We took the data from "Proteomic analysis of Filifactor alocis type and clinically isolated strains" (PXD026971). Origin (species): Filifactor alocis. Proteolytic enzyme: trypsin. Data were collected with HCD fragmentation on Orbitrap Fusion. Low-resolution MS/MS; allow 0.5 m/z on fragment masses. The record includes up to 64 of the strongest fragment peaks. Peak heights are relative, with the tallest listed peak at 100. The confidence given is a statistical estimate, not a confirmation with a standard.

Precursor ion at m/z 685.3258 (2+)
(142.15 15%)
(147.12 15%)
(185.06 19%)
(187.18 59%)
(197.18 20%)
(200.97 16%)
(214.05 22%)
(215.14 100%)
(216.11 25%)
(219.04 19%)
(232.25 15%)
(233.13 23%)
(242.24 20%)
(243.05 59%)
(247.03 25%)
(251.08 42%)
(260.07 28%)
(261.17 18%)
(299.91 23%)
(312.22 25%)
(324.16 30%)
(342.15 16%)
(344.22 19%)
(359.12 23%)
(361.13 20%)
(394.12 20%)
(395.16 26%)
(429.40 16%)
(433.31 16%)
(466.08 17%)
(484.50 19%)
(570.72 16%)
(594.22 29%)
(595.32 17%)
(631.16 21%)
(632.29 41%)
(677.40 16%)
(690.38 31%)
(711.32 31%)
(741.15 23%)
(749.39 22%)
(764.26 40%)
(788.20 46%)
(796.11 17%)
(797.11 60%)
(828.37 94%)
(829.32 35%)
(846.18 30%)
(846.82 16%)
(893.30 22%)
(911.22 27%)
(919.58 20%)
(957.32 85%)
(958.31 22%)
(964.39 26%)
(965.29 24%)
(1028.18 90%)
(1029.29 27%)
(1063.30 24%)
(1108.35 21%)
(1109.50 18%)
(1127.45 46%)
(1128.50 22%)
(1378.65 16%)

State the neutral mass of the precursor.
Neutral mass: 1368.637 Da; formula: (m/z − 1.00728) × 2.

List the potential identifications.
1. EIVAESFQM[+15.9949]SGR [99%]

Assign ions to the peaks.
214.05	y2-H2O
215.14	a2
243.05	b2
324.16	b3-H2O
342.15	b3
395.16	b4-H2O
466.08	y4
594.22	y5
741.15	y6
828.37	y7
829.32	y7+i
957.32	y8
958.31	y8+i
1028.18	y9
1029.29	y9+i
1127.45	y10
1128.50	y10+i

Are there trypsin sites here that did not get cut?
Missed cleavages: none.

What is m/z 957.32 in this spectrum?
The peak at m/z 957.32 is y8: the last 8 residues (ESFQMSGR), charge 1+.